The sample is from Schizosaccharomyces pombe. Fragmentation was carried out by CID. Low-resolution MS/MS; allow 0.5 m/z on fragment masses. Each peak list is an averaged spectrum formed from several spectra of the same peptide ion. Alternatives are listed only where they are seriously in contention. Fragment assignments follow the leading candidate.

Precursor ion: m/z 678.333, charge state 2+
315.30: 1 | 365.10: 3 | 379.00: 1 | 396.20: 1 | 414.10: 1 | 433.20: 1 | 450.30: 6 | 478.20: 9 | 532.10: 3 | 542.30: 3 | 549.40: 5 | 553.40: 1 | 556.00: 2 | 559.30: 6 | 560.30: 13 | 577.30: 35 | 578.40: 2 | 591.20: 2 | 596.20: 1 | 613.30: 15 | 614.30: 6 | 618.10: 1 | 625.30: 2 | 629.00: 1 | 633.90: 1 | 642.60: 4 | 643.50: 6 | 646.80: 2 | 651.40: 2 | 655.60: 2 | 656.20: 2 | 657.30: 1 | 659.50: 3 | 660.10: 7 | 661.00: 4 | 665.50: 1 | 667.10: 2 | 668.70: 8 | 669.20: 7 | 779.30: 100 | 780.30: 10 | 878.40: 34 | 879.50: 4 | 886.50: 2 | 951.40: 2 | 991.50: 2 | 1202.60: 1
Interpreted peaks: [(365.10, "b3"), (450.30, "a4"), (478.20, "b4"), (559.30, "b5-H2O"), (560.30, "b5-NH3"), (577.30, "b5"), (578.40, "b5 M+1"), (656.20, "b6-H2O"), (669.20, "precursor-H2O 2+"), (779.30, "y6"), (780.30, "y6 M+1"), (878.40, "y7"), (879.50, "y7 M+1")]
Likeliest peptide: YSNIVPYENTR (0.90)
Mods: none | Taxon: Schizosaccharomyces pombe | Residues the ladder does not order: Y1-N3, P6-R11